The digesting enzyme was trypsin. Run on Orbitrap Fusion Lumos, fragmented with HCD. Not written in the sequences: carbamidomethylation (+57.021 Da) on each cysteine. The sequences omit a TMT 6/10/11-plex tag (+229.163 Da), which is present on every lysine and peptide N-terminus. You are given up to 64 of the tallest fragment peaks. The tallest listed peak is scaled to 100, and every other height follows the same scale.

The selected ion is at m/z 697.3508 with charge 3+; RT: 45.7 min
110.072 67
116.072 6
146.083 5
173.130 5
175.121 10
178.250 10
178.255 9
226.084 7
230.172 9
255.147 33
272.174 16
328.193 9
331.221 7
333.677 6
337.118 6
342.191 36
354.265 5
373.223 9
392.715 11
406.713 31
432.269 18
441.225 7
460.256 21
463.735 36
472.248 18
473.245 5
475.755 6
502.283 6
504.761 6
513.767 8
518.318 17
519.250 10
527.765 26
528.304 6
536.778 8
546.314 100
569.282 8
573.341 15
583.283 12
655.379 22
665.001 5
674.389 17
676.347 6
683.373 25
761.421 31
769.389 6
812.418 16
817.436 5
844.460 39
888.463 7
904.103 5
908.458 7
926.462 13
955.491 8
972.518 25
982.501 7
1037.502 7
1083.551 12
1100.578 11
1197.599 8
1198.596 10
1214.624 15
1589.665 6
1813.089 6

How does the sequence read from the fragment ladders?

The neutral mass calculated from the precursor m/z 697.3508 and charge 3+ is 2089.031 Da.

y ladder (C-terminus first), start = water + proton (19.018):
y1 175.121: +156.103 = R
y2 272.174: +97.053 = P
y3 373.223: +101.049 = T
y4 460.256: +87.033 = S
y5 573.341: +113.085 = L/I
y6 674.389: +101.048 = T
y7 761.421: +87.032 = S
y8 908.458: +147.037 = M(+15.99)
Subtracting the last y ion from MH+: 1181.58 = residues not identified by this step

With a proton (1.007) as the starting point, the b ladder from the N-terminus reads:
b1 331.221: +330.214 = T with the terminal +229.16
b2 432.269: +101.048 = T
b3 546.314: +114.045 = N
b4 683.373: +137.059 = H
b5 812.418: +129.045 = E
b6 926.462: +114.044 = N

From b 926.462, y 908.458 and the neutral mass: 256.13 = maybe Q + Q

These steps get as far as TTNHEN[256.13]M[Oxidation]STLSTPR, leaving the gaps open. Mass does not tell L from I, so L stands for either.

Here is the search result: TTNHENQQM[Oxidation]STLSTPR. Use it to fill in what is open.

QQ weighs 256.117, for the gap of 256.13.
The whole peptide comes to 2089.006 Da, against 2089.031 measured.

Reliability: firm
Ion assignments:
175.121 → y1
272.174 → y2
373.223 → y3
460.256 → y4
573.341 → y5
674.389 → y6
761.421 → y7
908.458 → y8
331.221 → b1
432.269 → b2
546.314 → b3
683.373 → b4
342.191 → b4(2+)
812.418 → b5
406.713 → b5(2+)
926.462 → b6
463.735 → b6(2+)
527.765 → b7(2+)
255.147 → y2-NH3
844.460 → y8-CH4SO
972.518 → y9-CH4SO
1100.578 → y10-CH4SO
1214.624 → y11-CH4SO
528.304 → b3-H2O
333.677 → b4-NH3(2+)
1037.502 → b7-NH3
519.250 → b7-NH3(2+)
583.283 → b8-NH3(2+)
518.318 → a3
655.379 → a4
110.072 → immonium H
230.172 → intact tag